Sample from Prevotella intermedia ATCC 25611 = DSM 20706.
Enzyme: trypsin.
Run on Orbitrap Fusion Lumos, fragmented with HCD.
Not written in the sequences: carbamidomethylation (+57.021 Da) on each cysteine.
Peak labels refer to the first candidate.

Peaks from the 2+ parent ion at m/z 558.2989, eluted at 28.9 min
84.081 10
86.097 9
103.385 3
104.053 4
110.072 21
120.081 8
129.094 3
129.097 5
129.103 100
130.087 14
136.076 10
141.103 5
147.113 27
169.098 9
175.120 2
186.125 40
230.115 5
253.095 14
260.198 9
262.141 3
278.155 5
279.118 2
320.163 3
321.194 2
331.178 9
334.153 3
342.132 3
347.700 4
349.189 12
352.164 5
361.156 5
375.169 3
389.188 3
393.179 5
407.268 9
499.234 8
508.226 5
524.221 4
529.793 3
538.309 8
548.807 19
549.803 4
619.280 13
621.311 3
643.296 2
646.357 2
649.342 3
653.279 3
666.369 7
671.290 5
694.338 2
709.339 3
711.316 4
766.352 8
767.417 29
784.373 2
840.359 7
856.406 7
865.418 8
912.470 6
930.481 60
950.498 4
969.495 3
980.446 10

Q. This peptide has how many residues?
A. 9 residues in total.

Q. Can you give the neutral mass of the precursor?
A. 1114.583 Da, the result of (m/z minus 1.00728) times 2.

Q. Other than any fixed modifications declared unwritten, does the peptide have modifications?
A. No, nothing to report.

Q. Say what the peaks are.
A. 147.11: y1, 260.20: y2, 407.27: y3, 538.31: y4, 666.37: y5, 767.42: y6, 930.48: y7, 529.79: y8^2, 186.13: b2, 349.19: b3, 709.34: b6, 856.41: b7, 969.50: b8, 129.10: y1-H2O, 130.09: y1-NH3, 649.34: y5-NH3, 912.47: y7-H2O, 169.10: b2-NH3, 331.18: b3-H2O, 321.19: a3, 230.12: int(TQ), 279.12: int(MF), 361.16: int(TQM), 375.17: int(YTQ-H2O), 393.18: int(YTQ), 508.23: int(TQMF), 524.22: int(YTQM), 84.08: immonium K-NH3, 86.10: immonium L/I, 104.05: immonium M, 120.08: immonium F, 136.08: immonium Y

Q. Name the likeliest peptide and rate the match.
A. GKYTQMFIK (99%)

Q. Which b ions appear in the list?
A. b2, b3, b6, b7 and b8.

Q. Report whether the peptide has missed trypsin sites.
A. n = 1; after K2.

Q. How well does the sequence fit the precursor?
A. The m/z should be 558.2995 in theory, so the error is -1.1 ppm.